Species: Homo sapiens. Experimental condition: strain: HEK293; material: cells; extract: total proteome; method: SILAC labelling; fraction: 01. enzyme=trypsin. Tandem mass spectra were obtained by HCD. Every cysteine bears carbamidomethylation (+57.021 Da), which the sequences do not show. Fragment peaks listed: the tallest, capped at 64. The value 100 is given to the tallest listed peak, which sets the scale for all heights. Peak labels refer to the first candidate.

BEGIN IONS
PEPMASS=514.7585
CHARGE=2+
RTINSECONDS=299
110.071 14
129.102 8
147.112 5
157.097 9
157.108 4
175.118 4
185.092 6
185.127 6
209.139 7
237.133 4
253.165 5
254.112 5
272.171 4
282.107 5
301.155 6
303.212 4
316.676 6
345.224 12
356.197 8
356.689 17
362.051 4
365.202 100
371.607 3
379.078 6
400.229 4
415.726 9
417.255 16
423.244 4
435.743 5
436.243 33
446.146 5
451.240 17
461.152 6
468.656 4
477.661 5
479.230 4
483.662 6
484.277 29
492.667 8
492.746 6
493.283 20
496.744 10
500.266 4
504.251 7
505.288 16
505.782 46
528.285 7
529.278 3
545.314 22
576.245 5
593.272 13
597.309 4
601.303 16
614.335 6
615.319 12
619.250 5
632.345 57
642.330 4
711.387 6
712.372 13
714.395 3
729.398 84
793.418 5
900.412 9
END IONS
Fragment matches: 147.112 (y1), 303.212 (y2), 417.255 (y3), 545.314 (y4), 632.345 (y5), 316.676 (y5++), 729.398 (y6), 365.202 (y6++), 415.726 (y7++), 129.102 (y1-H2O), 400.229 (y3-NH3), 528.285 (y4-NH3), 614.335 (y5-H2O), 615.319 (y5-NH3), 711.387 (y6-H2O), 712.372 (y6-NH3), 356.197 (y6-H2O++), 356.689 (y6-NH3++), 282.107 (b3-H2O), 157.097 (internal-PS-CO), 185.092 (internal-PS)
Plausible peptides: {"[Gln->pyro-Glu]-QSTPSQNRK": "almost certain"}
Modified residues: cyclisation to pyroglutamate on the N-terminus; Theoretical neutral mass: 1027.5047 Da; Precursor error: -2.2 ppm; Protein match: Ribosomal RNA processing protein 1 homolog A (RRP1, P56182); Protein positions: 314-322